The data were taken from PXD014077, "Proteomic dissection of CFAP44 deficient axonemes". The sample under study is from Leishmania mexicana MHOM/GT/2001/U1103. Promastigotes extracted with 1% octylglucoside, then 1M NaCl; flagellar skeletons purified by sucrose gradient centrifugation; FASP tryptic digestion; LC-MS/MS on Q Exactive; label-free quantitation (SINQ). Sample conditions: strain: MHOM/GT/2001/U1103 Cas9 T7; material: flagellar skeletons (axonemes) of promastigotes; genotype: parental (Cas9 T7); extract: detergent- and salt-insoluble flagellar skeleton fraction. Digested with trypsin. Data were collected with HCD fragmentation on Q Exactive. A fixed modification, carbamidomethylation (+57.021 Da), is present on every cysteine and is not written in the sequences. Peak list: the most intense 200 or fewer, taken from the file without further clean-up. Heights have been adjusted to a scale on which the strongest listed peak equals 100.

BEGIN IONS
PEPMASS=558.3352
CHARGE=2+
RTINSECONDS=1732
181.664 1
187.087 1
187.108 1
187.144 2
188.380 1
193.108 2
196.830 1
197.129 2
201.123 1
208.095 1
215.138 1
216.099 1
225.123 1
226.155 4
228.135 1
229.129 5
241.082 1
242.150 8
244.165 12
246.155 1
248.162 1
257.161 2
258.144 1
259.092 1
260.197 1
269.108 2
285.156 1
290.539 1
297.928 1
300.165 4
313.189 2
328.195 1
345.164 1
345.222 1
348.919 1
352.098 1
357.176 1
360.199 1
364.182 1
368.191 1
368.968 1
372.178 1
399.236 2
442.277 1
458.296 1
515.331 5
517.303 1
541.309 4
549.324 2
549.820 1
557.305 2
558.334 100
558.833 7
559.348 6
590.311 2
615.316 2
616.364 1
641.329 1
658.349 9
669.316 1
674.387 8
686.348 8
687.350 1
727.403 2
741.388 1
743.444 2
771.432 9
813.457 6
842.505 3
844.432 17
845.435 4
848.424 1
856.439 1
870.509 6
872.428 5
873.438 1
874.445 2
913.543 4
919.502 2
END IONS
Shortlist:
1) ATIRDTLVAR: 0.85
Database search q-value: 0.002
Interpreted peaks:
- b6, 658.35
- b7, 771.43
- y6, 674.39
- b8, 870.51
- y7-NH3, 813.46
- y2-NH3, 229.13
- a8, 842.51
- precursor-H2O++, 549.32
- y2, 246.16
- b6-NH3, 641.33
- b4, 442.28
- precursor-H2O++ iso1, 549.82
- y3-NH3, 328.20
- y3, 345.22